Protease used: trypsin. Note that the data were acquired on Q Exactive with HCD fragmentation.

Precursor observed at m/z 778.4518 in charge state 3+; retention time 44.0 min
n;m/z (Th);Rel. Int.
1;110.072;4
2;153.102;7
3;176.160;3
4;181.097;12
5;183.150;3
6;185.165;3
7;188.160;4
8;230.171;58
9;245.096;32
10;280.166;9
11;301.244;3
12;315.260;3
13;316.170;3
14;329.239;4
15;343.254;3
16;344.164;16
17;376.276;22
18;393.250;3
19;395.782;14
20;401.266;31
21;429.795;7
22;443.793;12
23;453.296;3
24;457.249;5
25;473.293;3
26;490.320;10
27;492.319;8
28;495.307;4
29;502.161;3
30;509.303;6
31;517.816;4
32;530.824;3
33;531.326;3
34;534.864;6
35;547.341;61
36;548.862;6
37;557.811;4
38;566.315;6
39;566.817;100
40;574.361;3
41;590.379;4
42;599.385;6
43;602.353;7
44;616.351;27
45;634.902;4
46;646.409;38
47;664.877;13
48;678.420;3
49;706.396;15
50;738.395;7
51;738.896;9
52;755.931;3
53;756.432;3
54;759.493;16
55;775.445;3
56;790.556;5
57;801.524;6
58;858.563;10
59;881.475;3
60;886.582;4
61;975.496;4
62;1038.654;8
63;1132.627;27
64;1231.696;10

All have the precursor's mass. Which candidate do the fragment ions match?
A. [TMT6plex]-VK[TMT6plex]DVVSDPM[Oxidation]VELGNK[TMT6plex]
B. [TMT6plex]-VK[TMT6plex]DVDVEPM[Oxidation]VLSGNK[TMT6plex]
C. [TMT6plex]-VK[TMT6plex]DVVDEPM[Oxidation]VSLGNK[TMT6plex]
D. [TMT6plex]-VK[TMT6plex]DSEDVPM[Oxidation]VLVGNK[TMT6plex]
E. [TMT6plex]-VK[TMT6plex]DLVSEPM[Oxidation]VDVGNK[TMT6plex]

Selected: D, [TMT6plex]-VK[TMT6plex]DSEDVPM[Oxidation]VLVGNK[TMT6plex].

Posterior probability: 99%
Fragment ions: 230.171 [intact tag] | 245.096 [int(PM[Oxidation])] | 301.244 [a1] | 329.239 [b1] | 344.164 [int(VPM[Oxidation])] | 376.276 [y1] | 401.266 [b3^2] | 457.249 [int(PM[Oxidation]VL)] | 473.293 [y2-NH3] | 490.320 [y2] | 509.303 [b5^2] | 547.341 [y3] | 557.811 [b6-H2O^2] | 566.817 [b6^2] | 616.351 [b7^2] | 646.409 [y4] | 664.877 [b8^2] | 738.395 [b9^2] | 738.896 [b9^2 isotope] | 759.493 [y5] | 801.524 [b3] | 858.563 [y6] | 1038.654 [y8-CH4SO] | 1132.627 [b6] | 1231.696 [b7]